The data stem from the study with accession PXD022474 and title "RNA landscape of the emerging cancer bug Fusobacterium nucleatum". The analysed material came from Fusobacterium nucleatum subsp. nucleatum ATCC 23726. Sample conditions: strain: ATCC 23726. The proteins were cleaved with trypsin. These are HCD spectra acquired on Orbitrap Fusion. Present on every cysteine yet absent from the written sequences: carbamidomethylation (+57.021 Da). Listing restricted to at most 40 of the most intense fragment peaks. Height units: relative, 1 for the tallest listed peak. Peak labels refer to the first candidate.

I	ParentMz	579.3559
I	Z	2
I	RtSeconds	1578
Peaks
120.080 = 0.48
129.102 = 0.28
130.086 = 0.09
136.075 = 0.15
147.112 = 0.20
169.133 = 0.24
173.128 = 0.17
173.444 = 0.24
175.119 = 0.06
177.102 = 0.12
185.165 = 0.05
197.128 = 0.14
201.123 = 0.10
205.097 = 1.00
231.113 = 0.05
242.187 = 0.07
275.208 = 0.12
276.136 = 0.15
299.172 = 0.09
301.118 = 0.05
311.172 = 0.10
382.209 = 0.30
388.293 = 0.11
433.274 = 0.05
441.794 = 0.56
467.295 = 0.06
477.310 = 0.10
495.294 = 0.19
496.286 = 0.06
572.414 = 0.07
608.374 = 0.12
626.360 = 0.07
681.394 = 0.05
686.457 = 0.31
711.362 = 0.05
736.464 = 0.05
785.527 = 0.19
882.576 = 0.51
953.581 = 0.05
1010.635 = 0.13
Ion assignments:
m/z 120.080: immonium F
m/z 129.102: y1-H2O
m/z 130.086: y1-NH3
m/z 147.112: y1
m/z 169.133: PV-CO internal
m/z 177.102: a2
m/z 197.128: PV internal
m/z 205.097: b2
m/z 242.187: LK internal
m/z 275.208: y2
m/z 276.136: b3
m/z 299.172: NAI internal
m/z 311.172: PVN internal
m/z 382.209: APVN internal
m/z 388.293: y3
m/z 433.274: y8-NH3 2+
m/z 441.794: y8 2+
m/z 477.310: y9 2+
m/z 495.294: PVNAI internal
m/z 572.414: y5
m/z 608.374: PVNAIL internal
m/z 686.457: y6
m/z 785.527: y7
m/z 882.576: y8
m/z 1010.635: y10
Peptide: FGAPVNAILKK (confidence 99%)
Modified residues: none
Chemical formula: C55H92N14O13
Error: +0.4 ppm
Bonds covered: 9 of 10
Source protein: Metallo-beta-lactamase domain protein (fprA, D5RFV7)
Organism: Fusobacterium nucleatum
Precursor neutral mass: 1156.697 Da